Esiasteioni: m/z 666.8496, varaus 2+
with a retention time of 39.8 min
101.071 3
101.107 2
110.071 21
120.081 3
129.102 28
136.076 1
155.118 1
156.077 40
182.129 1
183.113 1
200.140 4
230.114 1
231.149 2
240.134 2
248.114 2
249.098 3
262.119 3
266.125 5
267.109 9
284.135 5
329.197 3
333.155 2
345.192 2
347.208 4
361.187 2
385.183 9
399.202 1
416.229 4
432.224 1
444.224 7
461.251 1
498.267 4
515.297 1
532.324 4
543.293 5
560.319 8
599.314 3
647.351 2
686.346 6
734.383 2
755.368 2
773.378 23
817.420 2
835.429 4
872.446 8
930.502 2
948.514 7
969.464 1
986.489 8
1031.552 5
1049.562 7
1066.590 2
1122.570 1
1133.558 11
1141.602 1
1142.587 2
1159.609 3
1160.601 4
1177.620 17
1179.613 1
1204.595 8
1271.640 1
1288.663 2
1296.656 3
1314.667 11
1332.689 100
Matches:
- KAFNVSSTLTQH - very strong, 99%
Modified residues: none
Elemental formula: C58H93N17O19
Theoretical neutral mass: 1331.6834 Da
Error: +1.0 ppm
Cleavages seen: 11 of 11
Species: Homo sapiens
Measured neutral mass: 1331.685 Da
Peaks accounted for:
156.077,y1
284.135,y2
385.183,y3
498.267,y4
599.314,y5
686.346,y6
773.378,y7
872.446,y8
986.489,y9
1133.558,y10
1204.595,y11
200.140,b2
347.208,b3
461.251,b4
560.319,b5
647.351,b6
734.383,b7
835.429,b8
948.514,b9
1049.562,b10
1177.620,b11
266.125,y2-H2O
267.109,y2-NH3
755.368,y7-H2O
969.464,y9-NH3
182.129,b2-H2O
183.113,b2-NH3
329.197,b3-H2O
444.224,b4-NH3
543.293,b5-NH3
817.420,b8-H2O
930.502,b9-H2O
1031.552,b10-H2O
1159.609,b11-H2O
1160.601,b11-NH3
101.107,a1
532.324,a5
1332.689,precursor
230.114,internal TQ
262.119,internal FN
333.155,internal AFN
361.187,internal FNV
432.224,internal AFNV
101.071,imm. Q
110.071,imm. H
120.081,imm. F

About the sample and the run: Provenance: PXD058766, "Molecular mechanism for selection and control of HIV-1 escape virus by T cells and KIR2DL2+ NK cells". The study covers Homo sapiens and Human immunodeficiency virus 1. Experimental condition: strain: CD4.221-C*12:02; material: B lymphoblastoid cells; treatment: HIV-1 NL4-3 PolV472A infection; genotype: virus Pol V472A mutant; time: 3 days post infection; extract: HLA class I peptides (W6/32 immunoprecipitation); fraction: odd fraction pool. The peptides were measured without protease digestion. For these measurements the instrument was Q Exactive HF.